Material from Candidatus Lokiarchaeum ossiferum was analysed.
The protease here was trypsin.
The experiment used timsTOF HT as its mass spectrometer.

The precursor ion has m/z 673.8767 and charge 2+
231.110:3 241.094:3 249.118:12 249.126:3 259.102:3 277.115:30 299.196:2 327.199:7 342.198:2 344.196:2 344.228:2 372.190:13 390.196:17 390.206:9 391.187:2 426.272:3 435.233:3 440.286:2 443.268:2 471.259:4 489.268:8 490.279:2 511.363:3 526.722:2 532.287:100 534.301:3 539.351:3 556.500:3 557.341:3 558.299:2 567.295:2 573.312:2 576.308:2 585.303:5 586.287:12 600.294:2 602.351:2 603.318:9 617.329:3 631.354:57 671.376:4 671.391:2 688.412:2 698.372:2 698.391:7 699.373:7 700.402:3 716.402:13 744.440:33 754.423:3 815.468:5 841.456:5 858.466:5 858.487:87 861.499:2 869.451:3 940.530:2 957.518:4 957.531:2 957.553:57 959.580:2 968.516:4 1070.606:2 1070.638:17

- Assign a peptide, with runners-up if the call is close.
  {"EFLVNLVPYPR": "99%"}

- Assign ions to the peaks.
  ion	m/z
y_3	435.23
y_4	532.29
y_5	631.35
y_6	744.44
y_7	858.49
y_8	957.55
y_9	1070.64
b_2	277.12
b_3	390.21
b_4	489.27
b_5	603.32
b_6	716.40
b_7	815.47
y_7-17	841.46
y_8-17	940.53
b_3-18	372.19
b_4-18	471.26
b_5-18	585.30
b_5-17	586.29
b_6-18	698.39
b_6-17	699.37
a_2	249.13
int(VNLV)	426.27
int(LVNL)	440.29

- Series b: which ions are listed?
  b2, b3, b4, b5, b6 and b7.